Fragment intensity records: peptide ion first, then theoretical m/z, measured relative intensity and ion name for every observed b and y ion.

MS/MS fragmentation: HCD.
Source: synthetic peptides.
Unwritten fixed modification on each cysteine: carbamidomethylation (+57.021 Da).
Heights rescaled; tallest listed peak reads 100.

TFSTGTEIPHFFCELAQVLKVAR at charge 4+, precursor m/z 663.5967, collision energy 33
175.119 15 y1
249.123 25 b2
293.705 5 y5++
343.240 10 y6++
345.224 17 y3
473.319 32 y4
499.329 11 y9++
586.404 49 y5
605.663 55 y15+++
643.357 6 y16+++
643.866 7 y11++
685.472 33 y6
717.400 18 y12++
790.935 23 y13++
813.531 25 y7
859.464 18 y14++
884.568 29 y8
907.990 100 y15++
997.652 7 y9

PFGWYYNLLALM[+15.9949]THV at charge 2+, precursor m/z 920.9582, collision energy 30
245.128 58 b2
255.145 45 y2
302.150 100 b3
356.193 31 y3
488.229 40 b4
503.228 34 y4
616.312 35 y5
651.293 29 b5
687.349 49 y6
800.433 39 y7
814.356 18 b6
913.518 15 y8
928.399 11 b7
1027.560 27 y9
1041.483 10 b8
1154.567 7 b9
1190.624 42 y10
1353.687 27 y11
1596.788 14 y13

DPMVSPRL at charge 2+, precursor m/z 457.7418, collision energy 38
132.102 61 y1
213.087 46 b2
286.182 7 y5++
288.203 7 y2
344.127 17 b3
385.256 29 y3
400.228 4 y7++
472.288 90 y4
571.356 100 y5
702.397 75 y6
799.449 4 y7

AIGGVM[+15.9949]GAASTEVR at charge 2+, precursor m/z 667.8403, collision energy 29
175.119 10 y1
185.128 20 b2
242.150 6 b3
274.187 19 y2
299.171 20 b4
398.240 14 b5
403.230 6 y3
469.224 37 y9++
504.278 11 y4
518.758 13 y10++
545.275 7 b6
547.269 5 y11++
575.780 29 y12++
591.310 35 y5
602.297 2 b7
632.322 9 y13++
662.347 53 y6
673.334 4 b8
733.384 19 y7
744.371 2 b9
790.405 100 y8
831.403 1 b10
937.441 62 y9
1036.509 6 y10
1061.493 1 b12
1093.531 6 y11
1150.552 30 y12

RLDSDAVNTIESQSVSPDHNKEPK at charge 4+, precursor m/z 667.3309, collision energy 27
147.113 1 y1
244.166 16 y2
294.143 1 b5++
329.661 5 b6++
373.208 1 y3
376.706 2 y6++
379.196 6 b7++
385.219 2 b3
436.217 5 b8++
472.251 1 b4
482.746 3 y8++
486.741 27 b9++
526.262 7 y9++
543.283 1 b10++
565.616 3 y15+++
575.796 4 y10++
587.278 17 b5
599.299 5 y16+++
615.346 1 y5
619.312 14 y11++
637.313 2 y17+++
651.320 1 b12++
658.315 81 b6
670.336 1 y18+++
683.341 7 y12++
715.350 1 b13++
726.857 38 y13++
752.405 5 y6
757.384 46 b7
758.866 1 b14++
791.379 100 y14++
808.386 1 b22+++
847.921 34 y15++
871.427 17 b8
898.445 20 y16++
900.442 1 b17++
955.466 35 y17++
964.485 5 y8
972.474 14 b9
1005.000 1 y18++
1051.517 6 y9
1085.559 2 b10
1150.585 1 y10
1214.601 1 b11
1237.617 1 y11
1452.708 1 y13

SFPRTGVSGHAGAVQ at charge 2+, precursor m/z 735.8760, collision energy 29
147.076 10 y1
235.108 2 b2
246.145 7 y2
374.203 2 y4
445.241 4 y5
488.262 2 b4
513.759 19 b10++
549.278 20 b11++
577.789 48 b12++
582.299 2 y6
589.309 1 b5
613.307 100 b13++
618.826 17 y13++
639.321 2 y7
662.841 55 b14++
726.353 3 y8
745.399 5 b7
832.431 3 b8
889.453 7 b9
983.490 1 y11
1026.512 13 b10
1097.549 7 b11
1154.570 2 b12
1225.607 3 b13
1236.644 4 y13
1324.676 2 b14

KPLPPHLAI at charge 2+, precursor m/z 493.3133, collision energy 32
132.102 17 y1
203.139 12 y2
226.155 10 b2
316.223 3 y3
324.197 5 y6++
335.705 62 b6++
339.239 14 b3
392.247 33 b7++
427.766 22 b8++
429.266 6 y8++
436.292 7 b4
453.282 7 y4
533.345 10 b5
550.335 8 y5
647.388 100 y6
670.404 38 b6
760.472 6 y7
783.488 5 b7
857.524 12 y8

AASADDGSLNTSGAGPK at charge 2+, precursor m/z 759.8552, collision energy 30
143.081 33 b2
147.113 12 y1
230.114 48 b3
244.166 12 y2
301.151 8 b4
301.187 32 y3
372.224 12 y4
416.178 20 b5
429.246 27 y5
516.278 29 y6
617.325 42 y7
645.302 9 y14++
688.818 11 y15++
731.368 100 y8
844.452 66 y9
931.484 53 y10
988.506 98 y11
1090.465 11 b12
1103.533 73 y12
1218.560 86 y13
1289.597 30 y14
1376.629 19 y15